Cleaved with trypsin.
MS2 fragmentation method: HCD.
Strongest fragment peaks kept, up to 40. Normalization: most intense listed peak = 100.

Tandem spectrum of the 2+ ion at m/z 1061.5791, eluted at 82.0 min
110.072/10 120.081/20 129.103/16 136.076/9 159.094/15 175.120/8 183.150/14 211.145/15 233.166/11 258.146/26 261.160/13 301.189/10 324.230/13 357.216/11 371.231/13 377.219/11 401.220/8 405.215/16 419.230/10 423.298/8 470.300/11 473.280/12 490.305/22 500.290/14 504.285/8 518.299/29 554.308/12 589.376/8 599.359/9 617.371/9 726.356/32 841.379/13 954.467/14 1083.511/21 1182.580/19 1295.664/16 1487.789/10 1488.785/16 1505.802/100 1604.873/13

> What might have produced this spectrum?
LFTGVVPILVELDGDVNGHK
Confidence in the match: 0.99

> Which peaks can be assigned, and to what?
y(5) = 554.308, y(7) = 726.356, y(8) = 841.379, y(9) = 954.467, y(10) = 1083.511, y(11) = 1182.580, y(12) = 1295.664, y(14) = 1505.802, y(15) = 1604.873, b(2) = 261.160, b(4) = 419.230, b(5) = 518.299, b(6) = 617.371, y(1)-H2O = 129.103, y(14)-H2O = 1487.789, y(14)-NH3 = 1488.785, b(4)-H2O = 401.220, b(5)-H2O = 500.290, b(6)-H2O = 599.359, a(2) = 233.166, a(5) = 490.305, a(6) = 589.376, internal PI-CO = 183.150, internal PI = 211.145, internal TGV = 258.146, internal PIL = 324.230, internal TGVV = 357.216, internal FTGV = 405.215, internal VPIL = 423.298, immonium H = 110.072, immonium F = 120.081

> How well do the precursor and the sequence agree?
Calculated m/z: 1061.5808; error: -1.6 ppm.